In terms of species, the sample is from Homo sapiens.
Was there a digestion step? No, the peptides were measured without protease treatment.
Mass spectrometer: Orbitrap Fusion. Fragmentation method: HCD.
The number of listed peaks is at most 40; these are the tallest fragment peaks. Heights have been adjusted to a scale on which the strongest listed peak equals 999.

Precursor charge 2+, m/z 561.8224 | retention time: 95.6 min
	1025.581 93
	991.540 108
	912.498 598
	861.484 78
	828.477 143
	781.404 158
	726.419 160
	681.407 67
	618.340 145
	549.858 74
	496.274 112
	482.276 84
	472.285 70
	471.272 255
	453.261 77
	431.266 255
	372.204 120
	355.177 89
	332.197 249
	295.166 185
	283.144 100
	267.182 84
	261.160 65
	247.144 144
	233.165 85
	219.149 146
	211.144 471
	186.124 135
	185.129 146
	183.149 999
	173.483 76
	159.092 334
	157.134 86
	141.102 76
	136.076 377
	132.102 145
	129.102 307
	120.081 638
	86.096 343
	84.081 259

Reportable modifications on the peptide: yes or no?
Nope.

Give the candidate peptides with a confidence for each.
PLWGKVFYL
ID confidence: 99%
Alternatives: none in contention

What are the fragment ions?
84.081 imm K-NH3
86.096 imm L/I
120.081 imm F
132.102 y1+
136.076 imm Y
159.092 imm W
183.149 a2+
186.124 internal-GK
211.144 b2+
219.149 internal-VF-CO
247.144 internal-VF
295.166 y2+
372.204 internal-WGK
471.272 internal-WGKV
496.274 b8++
681.407 b6+
726.419 y6+
828.477 b7+
912.498 y7+
991.540 b8+
1025.581 y8+

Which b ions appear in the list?
b2, b6, b7 and b8.